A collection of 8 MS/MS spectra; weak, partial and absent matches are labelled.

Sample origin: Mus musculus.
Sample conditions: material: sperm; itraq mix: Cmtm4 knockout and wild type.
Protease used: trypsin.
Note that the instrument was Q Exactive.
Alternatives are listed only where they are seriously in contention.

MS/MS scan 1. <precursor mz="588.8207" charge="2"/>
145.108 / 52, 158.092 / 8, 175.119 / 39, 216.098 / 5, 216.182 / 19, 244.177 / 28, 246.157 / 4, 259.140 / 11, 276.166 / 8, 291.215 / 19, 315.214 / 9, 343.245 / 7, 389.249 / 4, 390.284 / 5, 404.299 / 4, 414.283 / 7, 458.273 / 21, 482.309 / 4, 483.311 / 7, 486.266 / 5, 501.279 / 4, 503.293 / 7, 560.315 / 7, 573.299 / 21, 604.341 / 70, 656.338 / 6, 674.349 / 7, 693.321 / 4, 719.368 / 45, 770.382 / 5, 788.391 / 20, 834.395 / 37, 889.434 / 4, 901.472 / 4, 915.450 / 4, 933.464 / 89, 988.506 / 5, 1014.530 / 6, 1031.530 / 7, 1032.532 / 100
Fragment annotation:
- y1, 175.119
- y2, 276.166
- y3, 389.249
- y4, 503.293
- y5, 604.341
- y6, 719.368
- y7, 834.395
- y8, 933.464
- b1, 244.177
- b2, 343.245
- b3, 458.273
- b4, 573.299
- b5, 674.349
- b6, 788.391
- b7, 901.472
- y1-NH3, 158.092
- y2-NH3, 259.140
- y4-NH3, 486.266
- y8-H2O, 915.450
- b5-H2O, 656.338
- b6-H2O, 770.382
- a1, 216.182
- int. TN, 216.098
- tag ion, 145.108
Leading candidate: [+144.1021]-VVDDTNITR
Certainty: near certain
Mods: an iTRAQ 4-plex tag on the N-terminus | Error: +0.0 ppm | Order not shown by the fragments: none

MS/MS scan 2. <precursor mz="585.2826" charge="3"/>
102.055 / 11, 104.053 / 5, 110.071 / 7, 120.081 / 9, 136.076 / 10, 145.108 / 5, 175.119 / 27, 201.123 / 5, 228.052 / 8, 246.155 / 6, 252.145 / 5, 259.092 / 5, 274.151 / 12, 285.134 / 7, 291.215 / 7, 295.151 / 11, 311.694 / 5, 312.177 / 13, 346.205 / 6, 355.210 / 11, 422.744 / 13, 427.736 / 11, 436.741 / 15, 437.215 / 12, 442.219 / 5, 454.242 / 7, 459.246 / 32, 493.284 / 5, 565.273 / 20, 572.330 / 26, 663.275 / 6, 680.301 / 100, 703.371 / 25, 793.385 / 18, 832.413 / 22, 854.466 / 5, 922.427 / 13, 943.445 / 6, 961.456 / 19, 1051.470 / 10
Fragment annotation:
- y1, 175.119
- y2, 312.177
- y3, 459.246
- y4, 572.330
- y5, 703.371
- y6, 832.413
- y7, 961.456
- b1, 274.151
- b2, 437.215
- b3, 565.273
- b4, 680.301
- b5, 793.385
- b6, 922.427
- b7, 1051.470
- y2-NH3, 295.151
- y3-NH3, 442.219
- y7-H2O, 943.445
- b4-NH3, 663.275
- a1, 246.155
- int. EE, 259.092
- int. FH, 285.134
- imm(E), 102.055
- imm(M), 104.053
- imm(H), 110.071
- imm(F), 120.081
- imm(Y), 136.076
- tag ion, 145.108
Leading candidate: [+144.1021]-EYQDIEEMIFHR
Certainty: near certain
Mods: an iTRAQ 4-plex tag on the N-terminus | Error: -0.2 ppm | Order not shown by the fragments: none

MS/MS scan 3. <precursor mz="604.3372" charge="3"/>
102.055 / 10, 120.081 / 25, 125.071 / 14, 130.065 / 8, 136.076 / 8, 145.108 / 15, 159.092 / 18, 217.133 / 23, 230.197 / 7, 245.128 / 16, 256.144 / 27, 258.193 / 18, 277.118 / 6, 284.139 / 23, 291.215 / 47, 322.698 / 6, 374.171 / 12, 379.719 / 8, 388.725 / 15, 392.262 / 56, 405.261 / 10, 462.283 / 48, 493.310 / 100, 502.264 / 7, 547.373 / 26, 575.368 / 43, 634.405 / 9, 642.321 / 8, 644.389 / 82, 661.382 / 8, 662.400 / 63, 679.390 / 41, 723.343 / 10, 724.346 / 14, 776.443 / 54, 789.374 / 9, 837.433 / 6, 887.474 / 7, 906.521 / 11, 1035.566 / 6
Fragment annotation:
- y1, 291.215
- y2, 392.262
- y3, 493.310
- y4, 679.390
- y5, 776.443
- y5²⁺, 388.725
- b1, 258.193
- b2, 405.261
- b3, 462.283
- b4, 575.368
- b5, 662.400
- b7, 906.521
- b8, 1035.566
- y4-H2O, 661.382
- y5-H2O²⁺, 379.719
- y6-H2O, 887.474
- b5-H2O, 644.389
- a1, 230.197
- a4, 547.373
- a5, 634.405
- int. PF-CO, 217.133
- int. PF, 245.128
- int. PW-CO, 256.144
- int. FE, 277.118
- int. PW, 284.139
- int. PFE, 374.171
- imm(E), 102.055
- imm(F), 120.081
- imm(W), 159.092
- tag ion, 145.108
Leading candidate: [+144.1021]-LFGLSPFEPWTTK[+144.1021]
Certainty: near certain
Mods: an iTRAQ 4-plex tag on the N-terminus and an iTRAQ 4-plex tag on K13 | Error: -0.6 ppm | Order not shown by the fragments: P6-F7

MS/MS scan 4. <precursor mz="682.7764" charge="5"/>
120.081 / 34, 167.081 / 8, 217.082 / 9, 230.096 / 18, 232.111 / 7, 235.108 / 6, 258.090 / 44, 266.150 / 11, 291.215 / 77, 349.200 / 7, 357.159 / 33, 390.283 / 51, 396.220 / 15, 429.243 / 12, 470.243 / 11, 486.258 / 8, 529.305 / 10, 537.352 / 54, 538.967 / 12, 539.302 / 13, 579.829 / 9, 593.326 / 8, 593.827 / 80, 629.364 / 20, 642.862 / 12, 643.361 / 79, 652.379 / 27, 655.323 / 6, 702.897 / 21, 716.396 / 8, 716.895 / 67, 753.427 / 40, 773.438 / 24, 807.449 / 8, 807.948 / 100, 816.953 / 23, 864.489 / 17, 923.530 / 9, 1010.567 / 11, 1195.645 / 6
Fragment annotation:
- y1, 291.215
- y2, 390.283
- y3, 537.352
- y4, 652.379
- y5, 753.427
- y7, 923.530
- y8, 1010.567
- y10, 1195.645
- b2, 349.200
- b3, 486.258
- b7²⁺, 529.305
- b8²⁺, 593.827
- b8³⁺, 396.220
- b9²⁺, 643.361
- b9³⁺, 429.243
- b10²⁺, 716.895
- b11²⁺, 773.438
- b12²⁺, 816.953
- b12-H2O²⁺, 807.948
- b13-H2O²⁺, 864.489
- int. TD, 217.082
- int. PC[+57.0215]-CO, 230.096
- int. PC[+57.0215], 258.090
- int. PC[+57.0215]V, 357.159
- int. IPC[+57.0215]V, 470.243
- int. PC[+57.0215]VLGQ, 655.323
- imm(F), 120.081
Leading candidate: [+144.1021]-GFHGIK[+144.1021]EEVFLSIPC[+57.0215]VLGQSGITDFVK[+144.1021]
Certainty: near certain
Mods: an iTRAQ 4-plex tag on the N-terminus, an iTRAQ 4-plex tag on K6, carbamidomethylation on C15 and an iTRAQ 4-plex tag on K27 | Error: -0.7 ppm | Order not shown by the fragments: G1-F2, G4-E7, I13-L17, G18-Q19, G21-I22

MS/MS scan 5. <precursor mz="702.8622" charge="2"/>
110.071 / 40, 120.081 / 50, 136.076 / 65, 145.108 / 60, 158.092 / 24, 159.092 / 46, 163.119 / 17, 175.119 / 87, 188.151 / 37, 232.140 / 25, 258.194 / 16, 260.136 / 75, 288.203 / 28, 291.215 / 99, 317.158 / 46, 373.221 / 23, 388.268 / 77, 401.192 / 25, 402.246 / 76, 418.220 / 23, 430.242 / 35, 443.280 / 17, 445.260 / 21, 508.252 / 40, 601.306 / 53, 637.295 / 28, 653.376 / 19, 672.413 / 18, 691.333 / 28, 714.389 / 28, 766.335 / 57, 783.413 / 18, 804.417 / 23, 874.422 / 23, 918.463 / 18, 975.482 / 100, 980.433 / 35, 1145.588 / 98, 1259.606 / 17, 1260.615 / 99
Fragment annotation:
- y1, 175.119
- y2, 232.140
- y3, 418.220
- y5, 691.333
- y6, 804.417
- y7, 918.463
- y8, 975.482
- y10, 1145.588
- b1, 260.136
- b2, 317.158
- b3, 430.242
- b5, 601.306
- b6, 714.389
- b7, 874.422
- y1-NH3, 158.092
- y3-NH3, 401.192
- a3, 402.246
- imm(W), 159.092
- tag ion, 145.108
Leading candidate: [+144.1021]-DGIGNLC[+57.0215]IWGR
Certainty: near certain
Mods: an iTRAQ 4-plex tag on the N-terminus and carbamidomethylation on C7 | Error: -0.2 ppm | Order not shown by the fragments: none

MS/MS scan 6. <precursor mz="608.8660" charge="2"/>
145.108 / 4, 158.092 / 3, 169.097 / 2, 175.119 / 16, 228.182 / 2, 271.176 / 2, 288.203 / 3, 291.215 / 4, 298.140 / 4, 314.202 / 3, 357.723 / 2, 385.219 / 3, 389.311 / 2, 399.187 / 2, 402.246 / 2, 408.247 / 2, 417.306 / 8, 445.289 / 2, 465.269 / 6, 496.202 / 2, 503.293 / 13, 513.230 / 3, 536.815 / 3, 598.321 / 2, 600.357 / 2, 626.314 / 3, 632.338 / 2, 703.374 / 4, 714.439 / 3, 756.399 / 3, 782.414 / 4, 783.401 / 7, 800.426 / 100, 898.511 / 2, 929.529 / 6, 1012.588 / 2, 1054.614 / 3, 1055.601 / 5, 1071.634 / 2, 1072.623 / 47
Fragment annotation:
- y1, 175.119
- y2, 288.203
- y3, 402.246
- y4, 503.293
- y5, 632.338
- y6, 703.374
- y7, 800.426
- b1, 417.306
- b4, 714.439
- b4²⁺, 357.723
- b5²⁺, 408.247
- b6, 929.529
- b6²⁺, 465.269
- y1-NH3, 158.092
- y2-NH3, 271.176
- y3-NH3, 385.219
- y7-H2O, 782.414
- y7-NH3, 783.401
- a1, 389.311
- prec-NH3²⁺, 600.357
- int. PA, 169.097
- int. PAE, 298.140
- int. PAET, 399.187
- int. PAETN, 513.230
- int. PAETNL, 626.314
- tag ion, 145.108
Leading candidate: [+144.1021]-K[+144.1021]PAETNLR
Certainty: near certain
Mods: an iTRAQ 4-plex tag on the N-terminus and an iTRAQ 4-plex tag on K1 | Error: -0.4 ppm | Order not shown by the fragments: none

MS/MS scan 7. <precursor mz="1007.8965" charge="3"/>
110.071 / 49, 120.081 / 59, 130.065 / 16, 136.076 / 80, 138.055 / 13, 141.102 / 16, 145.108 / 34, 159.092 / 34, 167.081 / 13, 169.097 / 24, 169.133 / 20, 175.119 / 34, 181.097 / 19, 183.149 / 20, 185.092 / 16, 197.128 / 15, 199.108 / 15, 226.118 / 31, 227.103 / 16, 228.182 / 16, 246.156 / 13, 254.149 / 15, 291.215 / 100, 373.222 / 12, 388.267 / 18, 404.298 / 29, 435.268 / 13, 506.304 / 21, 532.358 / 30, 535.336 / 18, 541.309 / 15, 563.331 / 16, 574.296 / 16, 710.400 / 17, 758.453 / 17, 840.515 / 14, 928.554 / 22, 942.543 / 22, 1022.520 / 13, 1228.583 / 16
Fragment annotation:
- y1, 291.215
- y2, 404.298
- y3, 532.358
- y5, 758.453
- y7, 942.543
- b7, 840.515
- tag ion, 145.108
Leading candidate: [+144.1021]-AILGPMLLDQPLDGVTTSLPSPEQLK[+144.1021]
Certainty: toss-up

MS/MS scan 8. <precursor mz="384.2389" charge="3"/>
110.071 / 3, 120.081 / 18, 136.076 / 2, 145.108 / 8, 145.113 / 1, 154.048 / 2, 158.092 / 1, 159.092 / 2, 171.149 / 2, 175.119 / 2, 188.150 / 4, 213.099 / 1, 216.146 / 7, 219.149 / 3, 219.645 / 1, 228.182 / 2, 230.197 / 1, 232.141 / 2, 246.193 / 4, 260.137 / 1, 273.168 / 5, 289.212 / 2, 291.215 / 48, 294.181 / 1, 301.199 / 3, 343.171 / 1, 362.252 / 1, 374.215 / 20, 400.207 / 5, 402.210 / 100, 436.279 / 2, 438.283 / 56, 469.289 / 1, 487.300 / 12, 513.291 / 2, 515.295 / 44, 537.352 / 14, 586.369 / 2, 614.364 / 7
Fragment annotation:
- y1, 291.215
- y2, 438.283
- y2²⁺, 219.645
- y3, 537.352
- b1, 216.146
- b2, 273.168
- b3, 402.210
- b4, 515.295
- b5, 614.364
- a1, 188.150
- a3, 374.215
- a4, 487.300
- a5, 586.369
- imm(F), 120.081
- tag ion, 145.108
Leading candidate: [+144.1021]-AGEIVVFK[+144.1021]
Certainty: near certain
Mods: an iTRAQ 4-plex tag on the N-terminus and an iTRAQ 4-plex tag on K8 | Error: -4.6 ppm | Order not shown by the fragments: none